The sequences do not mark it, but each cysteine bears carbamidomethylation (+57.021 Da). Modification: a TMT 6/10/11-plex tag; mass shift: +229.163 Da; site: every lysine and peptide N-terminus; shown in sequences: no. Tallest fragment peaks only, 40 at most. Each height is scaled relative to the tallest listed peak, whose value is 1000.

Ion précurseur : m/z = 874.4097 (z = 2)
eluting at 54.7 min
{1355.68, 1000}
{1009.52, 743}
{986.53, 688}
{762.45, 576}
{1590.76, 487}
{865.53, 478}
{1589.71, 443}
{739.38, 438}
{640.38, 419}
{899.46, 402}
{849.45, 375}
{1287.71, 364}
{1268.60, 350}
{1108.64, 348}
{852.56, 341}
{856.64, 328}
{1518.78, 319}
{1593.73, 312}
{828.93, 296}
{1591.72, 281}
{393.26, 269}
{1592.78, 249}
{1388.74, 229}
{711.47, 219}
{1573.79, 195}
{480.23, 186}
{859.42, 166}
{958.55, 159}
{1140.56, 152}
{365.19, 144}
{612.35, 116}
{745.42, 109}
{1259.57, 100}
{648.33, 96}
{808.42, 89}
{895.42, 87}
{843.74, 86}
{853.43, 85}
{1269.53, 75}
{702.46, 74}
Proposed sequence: YSCVCSPGFTGQR (99%)
Modified residues: only the fixed ones | Matched intensity: 69% | Bond coverage: 10 of 12 | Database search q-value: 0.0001 | Protein: Neurogenic locus notch homolog protein 2 (NOTCH2, Q04721) | Location: 666-678 | Organism: Homo sapiens | Observed mass: 1746.805 Da
Peaks accounted for:
1355.68 → y(12)
1009.52 → y(9)
986.53 → b(6)
762.45 → y(7)
865.53 → prec-H2O++
739.38 → b(4)
640.38 → b(3)
899.46 → b(5)
849.45 → y(8)
1287.71 → b(9)
1268.60 → y(11)
1108.64 → y(10)
393.26 → b(1)
1388.74 → b(10)
711.47 → a(4)
1573.79 → b(12)
480.23 → b(2)
958.55 → a(6)
1140.56 → b(8)
365.19 → a(1)
612.35 → a(3)
745.42 → y(7)-NH3
1259.57 → a(9)
648.33 → y(6)-NH3
1269.53 → y(11) M+1

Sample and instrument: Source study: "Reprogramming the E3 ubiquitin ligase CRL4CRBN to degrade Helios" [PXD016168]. The sample material stems from Homo sapiens. Recorded for this sample: run type: fraction series; strain: Jurkat; material: cells; health: T-cell acute lymphoblastic leukemia cell line; time: 4 hours; tmt channels: vehicle (DMSO) x3, ALV1 1 µM, ALV2 1 µM; fraction: 19. Cleaved with trypsin. Instrument = Orbitrap Fusion Lumos; fragmentation = CID. Expect fragment mass errors of up to 0.5 m/z.